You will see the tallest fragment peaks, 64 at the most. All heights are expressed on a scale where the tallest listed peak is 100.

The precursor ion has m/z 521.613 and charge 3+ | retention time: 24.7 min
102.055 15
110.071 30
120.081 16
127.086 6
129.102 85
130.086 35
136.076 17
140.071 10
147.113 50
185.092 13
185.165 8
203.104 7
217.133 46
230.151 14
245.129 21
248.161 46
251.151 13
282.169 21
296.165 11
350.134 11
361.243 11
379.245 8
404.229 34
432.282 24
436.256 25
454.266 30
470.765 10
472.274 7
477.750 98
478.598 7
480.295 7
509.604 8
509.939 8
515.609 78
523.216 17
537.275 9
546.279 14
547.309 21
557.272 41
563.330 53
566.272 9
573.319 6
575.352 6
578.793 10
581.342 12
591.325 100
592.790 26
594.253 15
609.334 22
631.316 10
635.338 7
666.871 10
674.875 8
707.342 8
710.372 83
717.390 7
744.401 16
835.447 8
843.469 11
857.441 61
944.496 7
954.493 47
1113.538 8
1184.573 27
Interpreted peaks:
  147.11 y1 +K
  248.16 y2 +T
  361.24 y3 +L
  432.28 y4 +A
  547.31 y5 +D
  710.37 y6 +Y
  857.44 y7 +F
  954.49 y8 +P
  477.75 y8^2
  546.28 y9^2 +H
  666.87 y11^2 +KI
  717.39 y12^2 +T
  478.60 y12^3
  472.27 b4
  609.33 b5 +H
  566.27 b9^2
  129.10 y1-H2O
  130.09 y1-NH3
  230.15 y2-H2O
  537.28 y9-H2O^2
  454.27 b4-H2O
  591.33 b5-H2O
  296.17 b5-H2O^2
  835.45 b7-H2O
  1113.54 b9-H2O
  557.27 b9-H2O^2
  1184.57 b10-H2O
  592.79 b10-H2O^2
  102.06 a1
  203.10 a2
  581.34 a5
  515.61 p-H2O^3
  217.13 internal PF-CO
  245.13 internal PF
  251.15 internal IH
  350.13 internal YDA
  379.25 internal KIH
  480.30 internal TKIH
  523.22 internal PFYD
  594.25 internal PFYDA
  707.34 internal PFYDAL
  110.07 immonium H
  120.08 immonium F
  136.08 immonium Y
Match: ETKIHPFYDALTK, probability 99%
Elemental formula: C73H111N17O21 | Monoisotopic mass: 1561.8140 Da | Explained intensity: 82% | Taxon: Akkermansia muciniphila | Order not fixed by the main ion series: K3-I4

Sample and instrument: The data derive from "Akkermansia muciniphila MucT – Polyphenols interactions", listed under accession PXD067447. The origin of the sample is Akkermansia muciniphila ATCC BAA-835. Recorded for this sample: strain: MucT (ATCC BAA-835); material: cells; medium: basal medium; treatment: vehicle control; time: 12 h. Digested with trypsin. Data were collected with HCD fragmentation on Orbitrap Exploris 480.